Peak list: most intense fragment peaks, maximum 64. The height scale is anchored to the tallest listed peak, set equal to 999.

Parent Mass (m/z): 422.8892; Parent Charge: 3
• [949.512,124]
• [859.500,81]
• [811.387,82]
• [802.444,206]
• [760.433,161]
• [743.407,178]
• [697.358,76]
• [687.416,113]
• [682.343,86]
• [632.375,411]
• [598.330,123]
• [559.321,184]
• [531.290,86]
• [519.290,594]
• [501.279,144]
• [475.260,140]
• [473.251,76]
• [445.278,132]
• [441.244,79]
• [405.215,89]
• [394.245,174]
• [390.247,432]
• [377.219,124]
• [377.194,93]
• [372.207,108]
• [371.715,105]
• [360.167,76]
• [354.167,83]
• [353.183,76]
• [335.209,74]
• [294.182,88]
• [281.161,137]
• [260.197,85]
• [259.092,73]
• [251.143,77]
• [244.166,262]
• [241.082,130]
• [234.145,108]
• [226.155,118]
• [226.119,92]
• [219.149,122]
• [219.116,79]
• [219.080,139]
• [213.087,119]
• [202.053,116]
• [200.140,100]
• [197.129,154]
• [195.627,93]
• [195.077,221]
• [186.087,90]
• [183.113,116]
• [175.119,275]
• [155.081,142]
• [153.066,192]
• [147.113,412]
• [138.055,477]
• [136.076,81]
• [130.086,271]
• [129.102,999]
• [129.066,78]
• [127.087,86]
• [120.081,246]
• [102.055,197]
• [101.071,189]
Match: AM(ox)VFDKNANIK [very strong, 99%]
Chemical formula: C55H91N15O17S; Mass error: +1.5 ppm; Matched intensity: 30%; Bonds covered: 8 of 10; Order not fixed by the main ion series: A1-M2, A8-N9
Ion assignments: 147.113 is y1, 260.197 is y2, 445.278 is y4, 559.321 is y5, 687.416 is y6, 802.444 is y7, 949.512 is y8, 475.260 is y8++, 219.080 is b2, 129.102 is y1-H2O, 130.086 is y1-NH3, 155.081 is b2-CH4SO, 120.081 is imm F

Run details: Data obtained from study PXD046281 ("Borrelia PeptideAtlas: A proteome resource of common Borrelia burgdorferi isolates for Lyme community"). The analysed material came from Borreliella burgdorferi. Sample details: run type: fraction series; strain: B31-5A4; extract: total proteome, high pH reversed-phase fractionation; fraction: fraction 7.